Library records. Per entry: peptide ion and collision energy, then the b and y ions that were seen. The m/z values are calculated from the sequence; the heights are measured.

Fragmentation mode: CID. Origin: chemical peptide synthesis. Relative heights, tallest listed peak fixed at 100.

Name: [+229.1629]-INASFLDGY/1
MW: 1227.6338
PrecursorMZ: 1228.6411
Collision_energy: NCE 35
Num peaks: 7
457.297 12 b2
528.334 12 b3
615.366 25 b4
762.435 25 b5
875.519 21 b6
990.546 100 b7
1047.567 12 b8

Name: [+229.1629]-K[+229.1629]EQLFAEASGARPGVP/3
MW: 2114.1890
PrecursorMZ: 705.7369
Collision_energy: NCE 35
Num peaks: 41
215.139 1 y2
272.160 3 y3
294.218 6 b1 2+
298.679 1 y6 2+
358.739 31 b2 2+
369.213 4 y4
370.706 3 y8 2+
422.768 56 b3 2+
470.746 3 y10 2+
479.310 56 b4 2+
525.314 15 y5
552.845 92 b5 2+
579.799 3 y12 2+
587.428 26 b1
588.363 78 b6 2+
596.352 8 y6
636.341 4 y13 2+
652.884 99 b7 2+
653.373 86 y7
688.403 100 b8 2+
716.471 7 b2
731.919 22 b9 2+
740.405 47 y8
760.430 14 b10 2+
795.948 14 b11 2+
811.442 53 y9
844.529 10 b3
873.999 26 b12 2+
922.525 15 b13 2+
940.485 37 y10
951.036 7 b14 2+
957.613 8 b4
1000.570 33 b15 2+
1011.522 37 y11
1104.682 3 b5
1158.590 21 y12
1175.719 3 b6
1271.674 6 y13
1304.761 1 b7
1399.733 4 y14
1528.775 1 y15

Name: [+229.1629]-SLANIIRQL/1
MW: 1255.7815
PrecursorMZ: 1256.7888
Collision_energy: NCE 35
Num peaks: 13
416.262 3 y3
430.286 11 b2
501.323 22 b3
529.346 4 y4
615.366 84 b4
642.430 7 y5
728.450 100 b5
756.473 5 y6
827.510 9 y7
841.534 81 b6
940.594 12 y8
997.636 95 b7
1125.694 74 b8

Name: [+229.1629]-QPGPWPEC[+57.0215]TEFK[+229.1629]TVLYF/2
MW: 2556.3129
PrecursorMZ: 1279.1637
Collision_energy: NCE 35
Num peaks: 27
358.229 2 b1
512.303 2 b3
609.356 1 b4
642.350 5 y5
795.435 21 b5
833.423 3 y11 2+
881.950 8 y12 2+
892.488 4 b6
958.492 13 b12 2+
999.608 16 y6
1009.016 19 b13 2+
1021.530 7 b7
1023.516 6 y14 2+
1052.027 7 y15 2+
1058.551 41 b14 2+
1100.553 100 y16 2+
1115.093 63 b15 2+
1146.676 12 y7
1181.561 6 b8
1196.624 63 b16 2+
1376.766 3 y9
1411.651 4 b10
1536.797 9 y10
1558.720 7 b11
1665.840 2 y11
1762.892 27 y12
1948.972 2 y13